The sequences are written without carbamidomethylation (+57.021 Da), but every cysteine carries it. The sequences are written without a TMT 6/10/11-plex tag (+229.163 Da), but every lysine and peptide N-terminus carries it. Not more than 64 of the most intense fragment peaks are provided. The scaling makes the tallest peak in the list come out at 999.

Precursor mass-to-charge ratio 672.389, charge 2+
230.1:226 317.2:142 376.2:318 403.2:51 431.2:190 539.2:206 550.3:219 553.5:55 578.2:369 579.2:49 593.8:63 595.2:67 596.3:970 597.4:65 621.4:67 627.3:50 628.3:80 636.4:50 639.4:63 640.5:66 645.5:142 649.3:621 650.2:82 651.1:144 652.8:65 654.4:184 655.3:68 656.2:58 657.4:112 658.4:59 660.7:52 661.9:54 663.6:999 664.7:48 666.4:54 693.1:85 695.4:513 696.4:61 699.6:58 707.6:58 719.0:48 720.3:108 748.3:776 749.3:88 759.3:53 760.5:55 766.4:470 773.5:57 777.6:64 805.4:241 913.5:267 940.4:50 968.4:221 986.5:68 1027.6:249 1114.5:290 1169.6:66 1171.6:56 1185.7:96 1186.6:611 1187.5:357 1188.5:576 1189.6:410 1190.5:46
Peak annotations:
y1+	376.2
y2+	539.2
y3+	596.3
y4+	695.4
y5+	766.4
y6+	913.5
y7+	1027.6
b1+	317.2
b2+	431.2
b3+	578.2
b4+	649.3
b5+	748.3
b6+	805.4
b7+	968.4
a2+	403.2
a3+	550.3
a4+	621.4
a5+	720.3
prec-H2O++	663.6
b3+ isotope	579.2
y3+ isotope	597.4
b4+ isotope	650.2
y4+ isotope	696.4
b5+ isotope	749.3
Leading candidate: SNFAVGYK
ID confidence: confident, 99%
Molecular formula: C57[13C]8H100N12[15N]2O16
Intensity explained: 60%
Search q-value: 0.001
Species: Homo sapiens
Precursor neutral mass: 1342.763 Da
Termini: one end was not made by the enzyme

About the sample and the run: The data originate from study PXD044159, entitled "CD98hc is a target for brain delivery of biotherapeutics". Sample source (organism): Homo sapiens. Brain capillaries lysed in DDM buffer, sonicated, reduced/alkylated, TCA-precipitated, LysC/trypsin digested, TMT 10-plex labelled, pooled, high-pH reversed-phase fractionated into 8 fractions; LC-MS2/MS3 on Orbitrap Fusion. The proteins were cleaved with trypsin. The fragmentation method was CID, and the measurements were made on Orbitrap Fusion. Fragment tolerance: 0.5 m/z.